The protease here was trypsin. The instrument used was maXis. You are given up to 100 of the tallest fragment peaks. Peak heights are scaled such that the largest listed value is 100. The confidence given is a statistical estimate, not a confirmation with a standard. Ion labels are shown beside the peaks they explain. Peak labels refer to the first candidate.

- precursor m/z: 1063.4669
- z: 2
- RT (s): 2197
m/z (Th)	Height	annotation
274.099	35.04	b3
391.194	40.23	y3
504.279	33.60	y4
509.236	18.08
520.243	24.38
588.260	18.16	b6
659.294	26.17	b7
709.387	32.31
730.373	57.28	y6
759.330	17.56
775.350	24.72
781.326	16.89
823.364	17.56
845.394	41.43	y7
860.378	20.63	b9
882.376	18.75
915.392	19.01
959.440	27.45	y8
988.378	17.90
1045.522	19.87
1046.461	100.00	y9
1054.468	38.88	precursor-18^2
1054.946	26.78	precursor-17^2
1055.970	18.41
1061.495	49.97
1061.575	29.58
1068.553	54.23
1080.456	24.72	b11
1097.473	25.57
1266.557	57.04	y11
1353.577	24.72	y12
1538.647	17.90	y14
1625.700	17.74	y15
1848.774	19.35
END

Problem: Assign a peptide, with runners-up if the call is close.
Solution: DASLNSANSGYSNDPELESR
Est. probability: 0.99

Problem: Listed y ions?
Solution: y3, y4, y6, y7, y8, y9, y11, y12, y14 and y15.

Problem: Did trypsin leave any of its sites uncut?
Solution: It has none.

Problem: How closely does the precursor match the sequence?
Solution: The theoretical m/z is 1063.4671, which gives an error of -0.2 ppm.

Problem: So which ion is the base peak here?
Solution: At m/z 1046.461: y9, corresponding to the last 9 residues (SNDPELESR), charge 1+.